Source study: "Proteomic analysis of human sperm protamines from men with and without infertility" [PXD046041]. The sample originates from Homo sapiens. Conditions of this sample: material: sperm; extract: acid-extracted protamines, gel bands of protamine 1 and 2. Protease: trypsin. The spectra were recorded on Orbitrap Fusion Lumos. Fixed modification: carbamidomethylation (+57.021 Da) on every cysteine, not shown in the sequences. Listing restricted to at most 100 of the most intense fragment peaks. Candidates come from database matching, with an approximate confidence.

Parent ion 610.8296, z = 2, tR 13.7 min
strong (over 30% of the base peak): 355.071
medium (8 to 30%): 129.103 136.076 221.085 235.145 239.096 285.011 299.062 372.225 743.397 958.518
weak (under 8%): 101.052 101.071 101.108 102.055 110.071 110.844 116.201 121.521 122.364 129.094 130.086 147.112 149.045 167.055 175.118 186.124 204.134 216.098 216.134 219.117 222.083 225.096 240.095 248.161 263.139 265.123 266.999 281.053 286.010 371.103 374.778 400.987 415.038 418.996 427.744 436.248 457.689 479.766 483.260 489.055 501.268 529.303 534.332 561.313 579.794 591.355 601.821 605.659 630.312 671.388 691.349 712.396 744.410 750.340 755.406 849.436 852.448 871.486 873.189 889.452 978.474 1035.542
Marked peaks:
101.108,immonium K
102.055,immonium E
129.103,y1-H2O
130.086,y1-NH3
136.076,immonium Y
147.112,y1
186.124,y2-H2O
204.134,y2
235.145,a2
263.139,b2
372.225,y4
436.248,y8^2+
479.766,y9^2+
483.260,y5-H2O
501.268,y5
529.303,y10^2+
591.355,b5
601.821,prec-H2O^2+
630.312,y6
743.397,y7
849.436,b7
871.486,y8
958.518,y9
Interpretation: YVSKLEEPAGK [confident]
Modifications: none | Theoretical neutral mass: 1219.6449 Da | Share of listed intensity explained: 35% | Cleavages seen: 9 of 10 | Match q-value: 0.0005 | Organism: Homo sapiens | Observed mass: 1219.645 Da